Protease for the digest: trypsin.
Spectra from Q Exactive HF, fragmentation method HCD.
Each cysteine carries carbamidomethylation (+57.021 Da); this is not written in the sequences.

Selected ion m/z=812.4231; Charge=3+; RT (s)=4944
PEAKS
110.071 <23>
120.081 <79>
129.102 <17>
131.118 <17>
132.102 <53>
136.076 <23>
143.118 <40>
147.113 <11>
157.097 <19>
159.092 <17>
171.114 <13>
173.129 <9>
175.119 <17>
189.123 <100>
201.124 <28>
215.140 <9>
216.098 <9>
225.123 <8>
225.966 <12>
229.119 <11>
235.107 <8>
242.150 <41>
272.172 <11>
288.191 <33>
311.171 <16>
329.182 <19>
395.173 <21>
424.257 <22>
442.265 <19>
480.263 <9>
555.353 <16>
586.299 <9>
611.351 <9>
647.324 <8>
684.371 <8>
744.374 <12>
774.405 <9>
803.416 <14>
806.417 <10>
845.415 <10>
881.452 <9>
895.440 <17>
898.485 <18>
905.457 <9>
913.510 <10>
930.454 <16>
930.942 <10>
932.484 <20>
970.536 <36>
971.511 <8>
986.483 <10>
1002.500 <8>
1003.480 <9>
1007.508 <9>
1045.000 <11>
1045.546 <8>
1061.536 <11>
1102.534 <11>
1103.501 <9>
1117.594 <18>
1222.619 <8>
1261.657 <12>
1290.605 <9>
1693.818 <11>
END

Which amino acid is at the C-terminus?
Leucine or isoleucine, i.e. L/I.

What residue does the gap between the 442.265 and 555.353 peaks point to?
The separation is 113.088, consistent with leucine or isoleucine (L/I) at residue mass 113.084.

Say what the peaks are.
imm(H) = 110.071, imm(F) = 120.081, internal-VG-CO = 129.102, y1 = 132.102, imm(Y) = 136.076, internal-VG = 157.097, y2-H2O = 171.114, internal-SL-CO = 173.129, y2 = 189.123, internal-SL = 201.124, internal-QS = 216.098, b2-NH3 = 225.123, internal-DL = 229.119, internal-AY = 235.107, b2 = 242.150, y3 = 288.191, b3-H2O = 311.171, b3 = 329.182, b4-H2O = 424.257, b4 = 442.265, b5 = 555.353, y6 = 611.351, y7 = 774.405, precursor-H2O+++ = 806.417, b8 = 898.485, y9 = 932.484, y10 = 1061.536, b11 = 1261.657

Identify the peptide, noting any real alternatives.
  LQSLLSQQFTDLESAYHSVVGL - 0.99

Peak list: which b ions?
b2, b3, b4, b5, b8 and b11.

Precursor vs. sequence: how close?
The calculated value is m/z 812.4199, and the resulting error is +3.9 ppm.

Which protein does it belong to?
Dolichyl-diphosphooligosaccharide--protein glycosyltransferase subunit 2 (F2P81_013115, A0A6A4SPZ3), residues 1208 to 1229; it is shared, with other genes numbering 2.